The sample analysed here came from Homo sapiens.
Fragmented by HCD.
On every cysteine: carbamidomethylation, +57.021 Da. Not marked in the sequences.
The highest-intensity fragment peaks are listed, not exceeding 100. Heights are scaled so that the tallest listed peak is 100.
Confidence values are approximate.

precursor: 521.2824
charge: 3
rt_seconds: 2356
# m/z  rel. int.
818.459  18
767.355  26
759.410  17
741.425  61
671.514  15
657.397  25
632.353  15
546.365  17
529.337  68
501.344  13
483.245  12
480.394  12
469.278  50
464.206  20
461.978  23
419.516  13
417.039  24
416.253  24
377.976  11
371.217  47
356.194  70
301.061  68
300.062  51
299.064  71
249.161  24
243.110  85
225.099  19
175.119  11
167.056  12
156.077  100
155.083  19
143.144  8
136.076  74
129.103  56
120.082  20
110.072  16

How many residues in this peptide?
Its length is 14 residues.

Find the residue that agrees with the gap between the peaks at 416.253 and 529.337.
Between the peaks lies a gap of 113.084, matching leucine or isoleucine (L/I), for which the residue mass is 113.084.

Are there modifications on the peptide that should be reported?
No modifications to list.

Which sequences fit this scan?
KLSSLQEGSYLLSH
Estimated confidence: 99%

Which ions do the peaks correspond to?
156.08 y1, 243.11 y2, 356.19 y3, 469.28 y4, 416.25 b4, 529.34 b5, 657.40 b6, 225.10 y2-H2O, 501.34 a5, 110.07 Imm-H, 136.08 Imm-Y